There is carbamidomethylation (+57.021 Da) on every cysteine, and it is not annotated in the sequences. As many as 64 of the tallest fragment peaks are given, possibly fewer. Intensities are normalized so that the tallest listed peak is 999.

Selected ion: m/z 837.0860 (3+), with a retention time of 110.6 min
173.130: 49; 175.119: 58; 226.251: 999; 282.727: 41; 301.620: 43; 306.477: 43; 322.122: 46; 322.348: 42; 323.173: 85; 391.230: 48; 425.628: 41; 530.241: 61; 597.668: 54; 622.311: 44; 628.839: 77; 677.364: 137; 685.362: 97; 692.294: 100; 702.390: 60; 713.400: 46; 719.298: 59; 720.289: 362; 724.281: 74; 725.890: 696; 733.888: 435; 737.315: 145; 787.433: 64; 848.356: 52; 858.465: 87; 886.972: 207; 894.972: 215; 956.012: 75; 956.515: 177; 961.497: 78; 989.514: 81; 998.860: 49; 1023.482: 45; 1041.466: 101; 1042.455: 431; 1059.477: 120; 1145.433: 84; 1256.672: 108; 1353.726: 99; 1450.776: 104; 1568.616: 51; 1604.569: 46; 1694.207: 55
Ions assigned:
y1 175.12
y7 787.43
y8 858.47
y9 989.51
y12 1256.67
y12++ 628.84
y13 1353.73
y13++ 677.36
y14 1450.78
y14++ 725.89
y17++ 886.97
b5 737.32
b8 1059.48
b8++ 530.24
b5-H2O 719.30
b5-NH3 720.29
b8-H3PO4 961.50
b8-H2O 1041.47
b8-NH3 1042.46
PPQ internal 323.17
Putative peptide: QRS(ph)WVPPQPPPVAMAEAVEAIR
Match confidence: 0.90
Could also be: none close
Elemental formula: C109H174N31O33PS
Precursor mass error: +0.5 ppm
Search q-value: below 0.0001
Protein: Peroxisomal membrane protein PEX14 (PEX14, Q9FXT6)
Neutral mass: 2508.236 Da

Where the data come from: Source species: Arabidopsis thaliana. Sample details: strain: Col-0; genotype: wild type; material: shoot; treatment: abscisic acid (ABA); dose: 50 µM; time: 90 min; extract: phosphopeptide enrichment (HAMMOC). Proteins were digested with trypsin. Fragmentation by HCD; spectra measured on Q Exactive.